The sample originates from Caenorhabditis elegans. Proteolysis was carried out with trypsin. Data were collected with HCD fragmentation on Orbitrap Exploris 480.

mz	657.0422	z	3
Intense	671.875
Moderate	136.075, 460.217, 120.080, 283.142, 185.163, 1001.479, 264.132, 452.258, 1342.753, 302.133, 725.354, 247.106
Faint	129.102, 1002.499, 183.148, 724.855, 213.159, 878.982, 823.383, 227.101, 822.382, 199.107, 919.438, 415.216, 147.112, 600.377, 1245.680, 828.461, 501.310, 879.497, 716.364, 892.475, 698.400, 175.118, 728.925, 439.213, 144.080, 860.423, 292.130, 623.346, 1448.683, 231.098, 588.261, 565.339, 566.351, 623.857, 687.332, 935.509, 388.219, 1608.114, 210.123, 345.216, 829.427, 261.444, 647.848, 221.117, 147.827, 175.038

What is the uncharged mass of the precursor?
1968.105 Da, calculated as (m/z − 1.00728) × 3.

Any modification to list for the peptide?
No reportable modification.

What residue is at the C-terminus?
It is arginine (R).

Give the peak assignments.
175.118 (y1 +R); 501.310 (y4 +INV); 600.377 (y5 +V); 892.475 (y7 +EY); 1245.680 (y10 +PKQ); 623.346 (y10^2); 1342.753 (y11 +P); 671.875 (y11^2); 828.461 (y14^2 +EAI); 878.982 (y15^2 +T); 935.509 (y16^2 +L); 213.159 (b2 +VL); 185.163 (a2); 302.133 (internal TEA); 415.216 (internal LTEA); 136.075 (immonium Y)

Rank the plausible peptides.
  VLTEAIPPKQEYVINVR 99%

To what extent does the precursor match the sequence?
The error is +0.2 ppm, given a calculated m/z of 657.0421.